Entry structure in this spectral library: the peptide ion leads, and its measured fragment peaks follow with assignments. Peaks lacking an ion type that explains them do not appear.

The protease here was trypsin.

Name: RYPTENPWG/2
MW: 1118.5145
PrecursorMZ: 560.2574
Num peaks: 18
292.175 1 a2
320.165 5 b2
372.174 2 b6-H2O++
372.663 2 b6-NH3++
398.177 3 int. NPW
500.258 3 b4-H2O
514.230 2 b8-NH3++
518.266 5 b4
551.751 3 prec-NH3++
619.313 5 a5
629.297 1 b5-H2O
647.309 32 b5
733.361 9 a6
744.328 4 b6-NH3
761.351 100 b6
840.378 2 b7-H2O
858.406 9 b7
1044.482 5 b8
Confidence: 99%

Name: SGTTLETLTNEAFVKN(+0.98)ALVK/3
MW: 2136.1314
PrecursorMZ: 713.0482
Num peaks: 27
246.109 6 b3
329.142 6 b4-H2O
430.294 5 y4
442.222 8 b5-H2O
445.228 4 int. TTLE
460.232 15 b5
460.288 6 y8++
571.270 7 b6-H2O
665.030 9 y18+++
672.318 7 b7-H2O
673.423 10 y6
690.322 9 b7
766.422 3 y14-NH3++
772.499 7 y7
774.930 35 y14++
785.398 4 b8-H2O
830.448 5 y15-H2O++
919.556 4 y8
990.602 7 y9
1334.714 29 y12
1447.809 25 y13
1677.900 100 y15
1772.981 6 y16-H2O
1790.991 45 y16
1892.024 44 y17
1975.046 14 y18-H2O
2137.137 42 prec
Confidence: 98%

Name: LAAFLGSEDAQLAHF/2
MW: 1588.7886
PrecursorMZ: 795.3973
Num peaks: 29
242.147 7 int. QL
256.161 20 b3
332.194 10 int. AFL
374.177 26 y3
375.234 43 a4
403.230 73 b4
487.261 18 y4
488.318 58 a5
516.311 49 b5
545.337 12 a6
555.317 5 b6-H2O
573.335 12 b6
598.282 5 y5-NH3
615.314 10 y5
632.372 5 a7
660.366 6 b7
667.818 19 y12++
686.357 19 y6
703.334 12 y13++
729.854 9 y14-H2O++
786.391 33 prec-H2O++
801.387 41 y7
930.430 12 y8
1017.463 31 y9
1056.472 5 y10-H2O
1074.483 96 y10
1187.563 8 y11
1405.664 34 y13
1589.787 100 prec
Confidence: 99%

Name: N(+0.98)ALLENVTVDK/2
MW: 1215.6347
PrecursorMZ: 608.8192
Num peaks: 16
262.138 11 y2
300.151 52 b3
361.201 10 y3
413.230 7 b4
450.245 5 y8-H2O++
462.248 23 y4
515.788 12 y9++
524.263 6 b5-H2O
561.323 9 y5
675.361 40 y6
755.389 4 b7
786.400 12 y7-H2O
804.406 100 y7
856.443 4 b8
917.494 88 y8
1030.574 19 y9
Confidence: 98%

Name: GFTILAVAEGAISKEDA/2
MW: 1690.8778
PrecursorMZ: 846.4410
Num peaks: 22
272.160 25 int. AIS
288.132 28 b3-H2O
306.140 31 b3
419.223 45 b4
462.214 34 y4
504.312 42 a5
532.305 41 b5
549.253 60 y5
585.336 57 b6-H2O
603.344 100 b6
637.325 26 y13++
662.333 30 y6
684.414 33 b7-H2O
702.416 69 b7
773.447 21 b8
790.394 45 y8
901.410 33 y9-H2O
919.436 27 y9
990.468 45 y10
1030.561 28 b11
1089.547 51 y11
1160.585 53 y12
Confidence: 99%

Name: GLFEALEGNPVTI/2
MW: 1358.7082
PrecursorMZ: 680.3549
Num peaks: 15
233.145 37 y2
269.122 21 int. GNP
298.171 30 int. PVT
332.215 13 y3
414.196 14 int. LEGN
429.264 39 y4
447.218 25 b4
518.254 24 b5
582.319 26 y6-H2O
631.340 100 b6
711.360 21 y7-H2O
729.367 19 y7
760.387 29 b7
913.494 24 y9
931.439 30 b9
Confidence: 99%